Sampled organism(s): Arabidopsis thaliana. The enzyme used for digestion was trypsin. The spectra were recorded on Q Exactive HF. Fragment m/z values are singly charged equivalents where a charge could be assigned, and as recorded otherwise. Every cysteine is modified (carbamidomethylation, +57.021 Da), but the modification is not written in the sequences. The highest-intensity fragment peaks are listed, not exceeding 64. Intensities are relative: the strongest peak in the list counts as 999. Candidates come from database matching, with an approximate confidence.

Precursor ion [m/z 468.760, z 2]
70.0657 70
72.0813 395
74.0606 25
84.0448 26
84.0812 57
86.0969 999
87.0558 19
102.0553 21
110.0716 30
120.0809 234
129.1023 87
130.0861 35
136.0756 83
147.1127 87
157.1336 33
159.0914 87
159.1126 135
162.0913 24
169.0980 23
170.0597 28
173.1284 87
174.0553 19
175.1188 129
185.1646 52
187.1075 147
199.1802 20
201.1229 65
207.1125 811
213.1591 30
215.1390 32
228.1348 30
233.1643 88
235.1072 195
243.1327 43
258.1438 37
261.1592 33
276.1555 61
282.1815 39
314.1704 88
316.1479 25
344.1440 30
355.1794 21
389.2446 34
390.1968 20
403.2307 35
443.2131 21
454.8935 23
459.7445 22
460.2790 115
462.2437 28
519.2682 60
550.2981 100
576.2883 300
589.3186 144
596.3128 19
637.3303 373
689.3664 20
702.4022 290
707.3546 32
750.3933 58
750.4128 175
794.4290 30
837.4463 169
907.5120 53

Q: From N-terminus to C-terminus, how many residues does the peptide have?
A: A total of 8 residues.

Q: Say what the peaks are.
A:
y1 175.1188
y3 403.2307
y4 550.2981
y5 637.3303
y6 750.4128
y7 837.4463
b2 187.1075
b2-H2O 169.0980
b3-H2O 282.1815
a2 159.1126
int. SI-CO 173.1284
int. SI 201.1229
int. SF-CO 207.1125
int. FL-CO 233.1643
int. SF 235.1072
int. FL 261.1592
imm V 72.0813
imm L/I 86.0969
imm F 120.0809

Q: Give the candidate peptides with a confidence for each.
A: {"VSISFLDR": "99%"}

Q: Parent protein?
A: TBC1 domain family member 15 (C24_LOCUS25343, A0A5S9YEI9), residues 99 to 106.

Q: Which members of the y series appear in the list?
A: y1, y3, y4, y5, y6 and y7.

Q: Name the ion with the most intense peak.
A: The peak at m/z 86.0969 is imm L/I: the immonium ion of leucine or isoleucine.